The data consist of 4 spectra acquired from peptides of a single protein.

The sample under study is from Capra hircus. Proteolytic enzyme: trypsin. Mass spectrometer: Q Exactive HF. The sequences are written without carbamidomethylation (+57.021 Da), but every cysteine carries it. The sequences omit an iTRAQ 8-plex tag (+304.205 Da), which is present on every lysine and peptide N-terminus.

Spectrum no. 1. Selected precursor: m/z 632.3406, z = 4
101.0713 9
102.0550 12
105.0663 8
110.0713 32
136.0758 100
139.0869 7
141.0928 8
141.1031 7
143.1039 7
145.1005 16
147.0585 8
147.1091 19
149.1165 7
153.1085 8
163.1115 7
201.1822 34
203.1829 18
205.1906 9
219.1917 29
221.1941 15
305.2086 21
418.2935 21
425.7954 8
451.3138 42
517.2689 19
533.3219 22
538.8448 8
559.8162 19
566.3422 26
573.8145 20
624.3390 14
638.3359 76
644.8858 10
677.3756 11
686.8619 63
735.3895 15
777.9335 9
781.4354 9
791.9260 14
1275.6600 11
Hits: {"IDSRPCIEPPLYSQDK": "99%"}
Fragment matches:
imm. Q: 101.0713
imm. E: 102.0550
imm. Y: 136.0758
whole tag: 305.2086
b1: 418.2935
y1: 451.3138
b6^2: 517.2689
b2: 533.3219
y2: 566.3422
b7^2: 573.8145
b8^2: 638.3359
y3-17: 677.3756
b9^2: 686.8619
b10^2: 735.3895
y4: 781.4354
b11^2: 791.9260
b8: 1275.6600

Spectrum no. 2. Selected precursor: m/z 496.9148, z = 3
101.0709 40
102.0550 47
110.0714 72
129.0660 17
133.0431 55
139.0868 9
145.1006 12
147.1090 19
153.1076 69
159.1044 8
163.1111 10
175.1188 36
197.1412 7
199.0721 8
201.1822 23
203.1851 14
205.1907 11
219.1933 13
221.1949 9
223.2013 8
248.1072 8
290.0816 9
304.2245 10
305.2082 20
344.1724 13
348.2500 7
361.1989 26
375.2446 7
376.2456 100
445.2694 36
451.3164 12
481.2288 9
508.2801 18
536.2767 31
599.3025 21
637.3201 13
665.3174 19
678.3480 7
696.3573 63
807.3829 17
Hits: {"ACEQPTHWR": "99%"}
Fragment matches:
imm. Q: 101.0709
imm. E: 102.0550
imm. H: 110.0714
imm. C(cam): 133.0431
y1: 175.1188
int(CE): 290.0816
y2-17: 344.1724
a1: 348.2500
y2: 361.1989
b1: 376.2456
y3-17: 481.2288
a2: 508.2801
b2: 536.2767
y4: 599.3025
a3: 637.3201
b3: 665.3174
y5-18: 678.3480
y5: 696.3573
y6-17: 807.3829

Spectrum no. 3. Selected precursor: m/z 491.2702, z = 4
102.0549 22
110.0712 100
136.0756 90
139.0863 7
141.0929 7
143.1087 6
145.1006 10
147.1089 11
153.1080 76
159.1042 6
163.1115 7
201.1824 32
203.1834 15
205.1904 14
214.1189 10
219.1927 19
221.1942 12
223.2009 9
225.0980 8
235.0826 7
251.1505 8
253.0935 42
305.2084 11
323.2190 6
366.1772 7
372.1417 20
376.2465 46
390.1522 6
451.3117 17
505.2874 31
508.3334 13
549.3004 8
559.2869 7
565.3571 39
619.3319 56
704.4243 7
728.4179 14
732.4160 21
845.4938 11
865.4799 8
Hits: {"AENLLHDHYGGK": "99%"}
Fragment matches:
imm. E: 102.0549
imm. H: 110.0712
imm. Y: 136.0756
int(HD-28): 225.0980
int(LH): 251.1505
int(HD): 253.0935
whole tag: 305.2084
int(LHD): 366.1772
b1: 376.2465
int(HDH): 390.1522
y1: 451.3117
b2: 505.2874
y2: 508.3334
b7^2: 549.3004
y7^2: 559.2869
y3: 565.3571
b3: 619.3319
y4: 728.4179
b4: 732.4160
b5: 845.4938
y5: 865.4799

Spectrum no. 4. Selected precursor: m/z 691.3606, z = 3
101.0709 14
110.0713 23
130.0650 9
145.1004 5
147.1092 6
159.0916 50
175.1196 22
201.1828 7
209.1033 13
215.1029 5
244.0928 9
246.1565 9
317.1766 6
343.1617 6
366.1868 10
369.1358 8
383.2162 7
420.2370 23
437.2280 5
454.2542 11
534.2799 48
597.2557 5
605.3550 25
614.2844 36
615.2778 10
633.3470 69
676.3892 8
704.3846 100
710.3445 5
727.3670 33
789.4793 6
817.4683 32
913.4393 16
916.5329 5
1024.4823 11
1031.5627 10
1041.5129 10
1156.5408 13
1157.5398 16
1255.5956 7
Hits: {"DGGVAIVDQWICAHAR": "99%"}
Fragment matches:
imm. Q: 101.0709
imm. H: 110.0713
imm. W: 159.0916
y1: 175.1196
int(AH): 209.1033
int(VD): 215.1029
int(DQ): 244.0928
y2: 246.1565
int(VDQ): 343.1617
y3-17: 366.1868
int(CAH): 369.1358
y3: 383.2162
b1: 420.2370
y4-17: 437.2280
y4: 454.2542
b3: 534.2799
y5-17: 597.2557
a4: 605.3550
y5: 614.2844
b4: 633.3470
a5: 676.3892
b5: 704.3846
y6-17: 710.3445
y6: 727.3670
a6: 789.4793
b6: 817.4683
y7: 913.4393
b7: 916.5329
y8-17: 1024.4823
b8: 1031.5627
y8: 1041.5129
y9: 1156.5408
y9+i: 1157.5398
y10: 1255.5956

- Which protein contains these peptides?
  GDP-fucose protein O-fucosyltransferase 2 (POFUT2, A0A452DLV8).

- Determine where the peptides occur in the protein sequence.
  IDSRPCIEPPLYSQDK (156-171), AENLLHDHYGGK (220-231), DGGVAIVDQWICAHAR (364-379), ACEQPTHWR (418-426).

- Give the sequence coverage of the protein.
  12% of the sequence (53 out of 429 residues).